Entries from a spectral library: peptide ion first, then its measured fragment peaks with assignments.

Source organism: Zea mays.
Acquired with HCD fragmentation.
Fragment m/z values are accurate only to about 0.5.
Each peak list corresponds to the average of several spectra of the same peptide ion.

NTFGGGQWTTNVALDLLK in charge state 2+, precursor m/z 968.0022
129.41 (37),
130.10 (22),
135.99 (32),
137.07 (20),
143.16 (23),
147.12 (29) (y_1),
159.12 (25) (imm(W)),
171.15 (18),
175.15 (15),
183.28 (16),
186.24 (17),
187.17 (15),
188.15 (35) (a_2),
198.16 (44) (b_2-H2O),
199.21 (20),
201.16 (14),
215.18 (16),
216.15 (64) (b_2),
226.18 (19),
229.19 (20),
243.20 (16) (y_2-NH3),
254.21 (17),
260.19 (35) (y_2),
272.21 (16),
286.26 (14),
288.18 (15),
299.26 (13),
300.19 (32),
301.19 (19),
317.26 (17),
318.24 (18),
319.33 (15),
327.25 (16),
328.19 (14),
329.22 (15),
342.30 (22),
345.24 (32) (b_3-H2O),
346.30 (15),
363.24 (21) (b_3),
373.33 (33) (y_3),
402.22 (20) (b_4-H2O),
413.30 (20),
430.31 (15),
441.39 (13),
447.26 (22),
459.29 (15) (b_5-H2O),
469.30 (14),
488.38 (57) (y_4),
489.28 (26) (y_4 isotope),
498.33 (15),
513.42 (18),
517.35 (20) (b_6-NH3),
551.40 (14),
588.40 (14),
601.50 (47) (y_5),
602.40 (21) (y_5 isotope),
626.43 (14),
627.40 (17),
628.51 (15),
644.37 (19) (b_7-H2O),
645.43 (20),
662.42 (25) (b_7),
672.53 (83) (y_6),
673.47 (30) (y_6 isotope),
675.46 (16),
686.51 (16),
727.54 (18),
771.58 (32) (y_7),
772.56 (14) (y_7 isotope),
793.60 (14),
830.52 (14) (b_8-H2O),
885.64 (47) (y_8),
886.62 (20) (y_8 isotope),
901.61 (16),
902.62 (17),
935.61 (16),
936.63 (22),
986.70 (66) (y_9),
987.69 (36) (y_9 isotope),
999.67 (44),
1000.61 (45),
1001.63 (26),
1006.59 (30),
1007.67 (31),
1066.68 (15),
1067.65 (15),
1087.70 (100) (y_10),
1088.70 (57) (y_10 isotope),
1096.64 (19),
1234.82 (14),
1273.75 (85) (y_11),
1274.78 (57) (y_11 isotope),
1458.88 (18) (y_13),
1459.94 (14) (y_13 isotope),
1463.87 (24),
1515.94 (17) (y_14),
1516.92 (14) (y_14 isotope),
1564.86 (21),
1572.99 (48) (y_15),
1574.00 (33) (y_15 isotope)
Probability: 0.99

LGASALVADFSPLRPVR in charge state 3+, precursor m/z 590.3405
129.32 (5),
130.11 (3),
136.01 (7),
141.16 (3),
143.12 (8) (a_2),
147.11 (3),
157.18 (7) (y_1-H2O),
159.10 (5),
171.11 (32) (b_2),
175.13 (16) (y_1),
185.10 (10),
197.13 (6),
198.16 (6),
207.27 (4),
212.16 (6),
213.17 (4),
216.17 (5),
219.23 (3),
224.15 (3) (b_3-H2O),
235.13 (4),
240.16 (3),
241.27 (3),
242.19 (8) (b_3),
254.22 (3),
268.35 (3),
269.12 (9),
272.18 (6),
284.15 (4),
287.13 (7),
298.29 (3),
311.21 (10) (b_4-H2O),
315.22 (3),
329.32 (3) (b_4),
337.26 (4),
343.30 (3),
354.24 (5) (y_3-NH3),
355.27 (5),
360.96 (6),
369.49 (5),
371.34 (13) (y_3),
372.35 (9),
382.37 (5),
400.34 (7) (b_5),
410.32 (3),
412.74 (3),
414.36 (3),
424.32 (4),
432.29 (4),
471.00 (4),
472.04 (3),
477.49 (4),
486.52 (95) (y_8++),
495.33 (3) (b_6-H2O),
513.35 (5) (b_6),
543.94 (19) (y_9++),
546.33 (3),
572.46 (3),
579.53 (61) (y_10++),
584.35 (3),
587.47 (4),
607.46 (4),
629.06 (100) (y_11++),
665.53 (4),
672.72 (3),
678.39 (3),
685.60 (79) (y_12++),
686.50 (5),
688.69 (3),
697.69 (4),
713.41 (3),
714.46 (3),
718.44 (3),
721.04 (69) (y_13++),
721.87 (4),
733.54 (5),
737.57 (6) (y_6),
738.47 (5),
746.79 (4),
755.64 (5),
762.24 (10),
764.63 (68) (y_14++),
765.45 (4),
800.20 (28) (y_15++),
801.04 (3),
807.64 (11),
815.68 (4),
819.78 (9) (y_16-H2O++),
828.74 (90) (y_16++),
829.81 (4),
835.50 (3),
954.64 (5),
955.68 (3),
971.63 (4) (y_8),
1069.67 (3),
1070.59 (4),
1086.71 (3) (y_9),
1140.65 (10) (y_10-NH3),
1141.64 (3) (y_10-NH3 isotope),
1157.80 (5),
1239.71 (3)
Probability: 0.99

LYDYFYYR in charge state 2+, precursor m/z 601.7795
129.52 (11),
130.27 (6),
136.00 (99) (imm(Y)),
137.13 (6),
147.17 (7),
157.12 (4),
158.09 (4),
159.05 (4),
173.08 (5),
175.15 (18) (y_1),
183.11 (6),
185.16 (4),
199.25 (5),
201.16 (33),
202.11 (4),
219.26 (4),
226.24 (4),
229.14 (7),
233.17 (4),
235.17 (3),
239.26 (4),
240.14 (5),
244.19 (4),
249.21 (51) (a_2),
250.22 (4),
251.16 (7),
260.17 (3),
261.12 (3),
277.20 (9) (b_2),
278.20 (3),
279.15 (8),
283.14 (11),
284.18 (5),
285.23 (3),
299.17 (4),
308.27 (3),
311.17 (10),
312.14 (5),
321.21 (9) (y_2-NH3),
327.23 (4),
338.26 (7) (y_2),
339.23 (5),
342.21 (3),
381.37 (3),
392.28 (10) (b_3),
407.30 (3),
423.38 (3),
424.31 (5),
425.24 (4),
426.30 (8),
442.24 (3),
453.48 (4),
464.24 (3),
467.30 (4),
468.28 (3),
474.29 (3),
484.30 (9) (y_3-NH3),
485.27 (5),
495.33 (3),
501.37 (13) (y_3),
502.43 (3) (y_3 isotope),
503.40 (6),
527.32 (4),
528.33 (4),
551.57 (4),
583.66 (4),
589.41 (3),
593.41 (3),
615.45 (7),
616.45 (6),
621.45 (4),
631.45 (4),
648.43 (27) (y_4),
649.41 (7) (y_4 isotope),
676.38 (4),
727.48 (3),
744.56 (3),
777.47 (7),
778.47 (12),
779.51 (5),
794.60 (3),
811.47 (51) (y_5),
812.47 (18) (y_5 isotope),
845.52 (10),
846.57 (3),
847.48 (3) (b_6-H2O),
852.57 (4),
890.59 (3),
891.52 (8),
892.53 (5),
909.55 (4),
916.55 (3),
926.52 (100) (y_6),
927.49 (31) (y_6 isotope),
974.55 (8),
975.54 (3),
1029.58 (3),
1064.67 (4),
1089.53 (28) (y_7),
1090.55 (11) (y_7 isotope)
Probability: 0.99

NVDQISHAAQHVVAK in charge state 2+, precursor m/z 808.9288
129.15 (30) (y_1-H2O),
130.12 (13),
147.18 (39) (y_1),
186.19 (59) (a_2),
197.05 (14) (b_2-NH3),
214.22 (34) (b_2),
217.18 (15),
218.18 (35) (y_2),
244.08 (17),
276.18 (36),
317.20 (54) (y_3),
318.13 (19),
329.19 (17) (b_3),
389.30 (20),
391.34 (45),
416.11 (21),
417.23 (13),
445.30 (15),
457.29 (35) (b_4),
458.30 (13) (b_4 isotope),
471.03 (15),
478.71 (15),
495.24 (13),
503.29 (16),
507.10 (14),
511.18 (35),
512.07 (33),
514.44 (17),
524.49 (16),
525.33 (14),
535.44 (15) (y_5-H2O),
553.41 (27) (y_5),
571.31 (23),
573.46 (34),
576.36 (21),
586.49 (17),
587.52 (32),
588.35 (13),
593.85 (13),
601.65 (100),
609.80 (13),
611.74 (13),
628.35 (19),
630.49 (37),
632.46 (19),
636.81 (43),
637.96 (14),
639.44 (13) (b_6-H2O),
645.34 (16),
647.37 (14),
648.59 (15),
650.95 (72) (b_12++),
652.03 (33),
657.57 (14),
660.45 (57),
670.47 (30),
685.42 (17),
686.51 (29),
687.53 (31),
700.62 (49) (b_13++),
701.51 (22),
702.64 (23) (y_13++),
703.40 (25),
713.35 (17),
729.50 (16),
731.40 (22),
736.52 (27),
740.04 (18),
745.54 (13),
746.54 (26),
747.52 (19),
752.32 (24),
753.27 (17),
757.14 (19),
761.15 (32),
762.22 (22),
765.54 (55),
775.47 (21),
776.67 (35),
777.55 (17),
791.46 (43),
794.53 (13) (b_7),
800.69 (51),
814.61 (26),
817.37 (14),
823.62 (24) (y_8),
824.57 (16) (y_8 isotope),
865.51 (13) (b_8),
960.67 (29) (y_9),
961.61 (19) (y_9 isotope),
1047.64 (52) (y_10),
1048.58 (22) (y_10 isotope),
1049.54 (16),
1064.56 (47) (b_10),
1065.59 (30) (b_10 isotope),
1201.62 (25) (b_11),
1202.67 (13) (b_11 isotope),
1300.70 (18) (b_12),
1301.68 (15) (b_12 isotope),
1403.84 (14) (y_13)
Probability: 0.99

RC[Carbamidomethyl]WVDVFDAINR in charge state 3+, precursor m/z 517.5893
129.50 (19),
130.29 (7),
133.59 (2),
136.06 (14),
137.35 (9),
138.25 (3),
141.21 (2),
143.12 (3),
147.14 (6),
154.06 (3),
157.11 (12) (y_1-H2O),
158.09 (4),
159.06 (9),
171.09 (3),
175.12 (13) (y_1),
183.14 (3),
184.08 (3),
185.11 (5),
186.07 (4),
187.11 (9),
199.21 (4),
200.18 (2),
201.22 (4),
203.11 (3),
215.14 (4),
217.23 (3),
219.27 (3),
227.18 (4),
228.16 (4),
235.14 (7),
238.17 (6),
242.21 (9),
243.21 (2),
252.26 (2),
255.16 (3),
263.12 (8),
265.27 (3),
270.15 (3),
272.17 (11) (y_2-NH3),
287.73 (9),
289.20 (9) (y_2),
299.22 (3) (b_2-H2O),
300.23 (4) (b_2-NH3),
317.21 (5) (b_2),
334.14 (4),
343.25 (3),
356.26 (2),
362.24 (3),
385.35 (4),
402.31 (13) (y_3),
409.23 (4),
442.87 (3),
451.66 (2),
456.60 (7),
457.35 (4),
473.35 (42) (y_4),
474.37 (6) (y_4 isotope),
475.36 (7),
492.45 (3),
496.49 (2),
503.32 (10) (b_3),
506.48 (4),
570.39 (3) (y_5-H2O),
571.38 (4) (y_5-NH3),
572.48 (2),
574.41 (6),
588.40 (51) (y_5),
589.38 (11) (y_5 isotope),
602.38 (10) (b_4),
603.40 (3) (b_4 isotope),
604.51 (3),
617.67 (3),
618.44 (3),
619.41 (3),
627.34 (4),
628.46 (3),
645.44 (9),
646.43 (2),
651.50 (3),
676.62 (3),
700.34 (7) (b_5-NH3),
701.48 (3) (b_5-NH3 isotope),
716.76 (6),
717.42 (100) (b_5),
718.42 (27) (b_5 isotope),
719.52 (3),
735.47 (32) (y_6),
736.46 (7) (y_6 isotope),
764.54 (8),
765.52 (4),
788.54 (3),
803.56 (2),
805.61 (3),
816.49 (29) (b_6),
817.53 (9) (b_6 isotope),
834.52 (3) (y_7),
863.59 (3),
877.59 (4),
949.55 (5) (y_8),
1078.53 (4) (b_8)
Probability: 0.99